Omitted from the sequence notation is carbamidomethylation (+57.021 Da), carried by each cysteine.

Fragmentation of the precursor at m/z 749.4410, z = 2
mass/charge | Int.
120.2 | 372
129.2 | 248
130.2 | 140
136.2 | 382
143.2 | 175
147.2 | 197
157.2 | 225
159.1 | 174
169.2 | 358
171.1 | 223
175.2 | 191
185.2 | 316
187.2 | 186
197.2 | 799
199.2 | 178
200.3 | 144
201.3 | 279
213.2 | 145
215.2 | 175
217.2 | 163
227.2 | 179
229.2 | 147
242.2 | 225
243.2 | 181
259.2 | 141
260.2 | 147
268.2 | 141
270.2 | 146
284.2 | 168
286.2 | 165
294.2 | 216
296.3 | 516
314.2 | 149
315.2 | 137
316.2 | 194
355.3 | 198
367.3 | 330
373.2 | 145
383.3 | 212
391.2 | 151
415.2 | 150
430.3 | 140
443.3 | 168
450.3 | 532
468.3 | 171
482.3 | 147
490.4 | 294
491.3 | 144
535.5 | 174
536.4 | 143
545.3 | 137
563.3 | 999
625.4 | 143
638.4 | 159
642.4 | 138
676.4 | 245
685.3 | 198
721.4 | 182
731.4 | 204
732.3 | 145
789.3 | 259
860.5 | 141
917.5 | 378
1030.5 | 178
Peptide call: [+26.0157]-VAVATIGAILPGDFK
Confidence in the match: 90%
Mods: an acetaldehyde adduct on the N-terminus; Calculated mass: 1496.8603 Da; Precursor mass error: +4.8 ppm; Intensity explained: 45%; Cleavages seen: 11 of 14; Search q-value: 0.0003; Neutral mass: 1496.867 Da; Stretches of unproven order: V1-A2, P11-D13
Annotation: 120.2 = immonium F, 129.2 = y1-H2O, 147.2 = y1, 169.2 = a2, 197.2 = b2, 268.2 = a3, 294.2 = y2, 296.3 = b3, 367.3 = b4, 391.2 = y3-H2O, 450.3 = b5-H2O, 468.3 = b5, 545.3 = y5-H2O, 563.3 = y5, 638.4 = b7, 676.4 = y6, 789.3 = y7, 860.5 = y8, 917.5 = y9, 1030.5 = y10

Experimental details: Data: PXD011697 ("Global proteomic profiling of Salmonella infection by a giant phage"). The specimen is from Salmonella phage SPN3US. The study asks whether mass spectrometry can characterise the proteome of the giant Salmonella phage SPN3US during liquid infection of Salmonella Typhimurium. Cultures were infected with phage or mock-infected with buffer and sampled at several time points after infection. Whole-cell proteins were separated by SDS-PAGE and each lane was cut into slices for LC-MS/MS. The sample: material: cells; medium: M9CA medium with glucose. The protein sample was treated with trypsin for digestion. MS/MS acquired on Orbitrap Fusion Lumos. The fragment scans are low resolution (about ±0.5 m/z).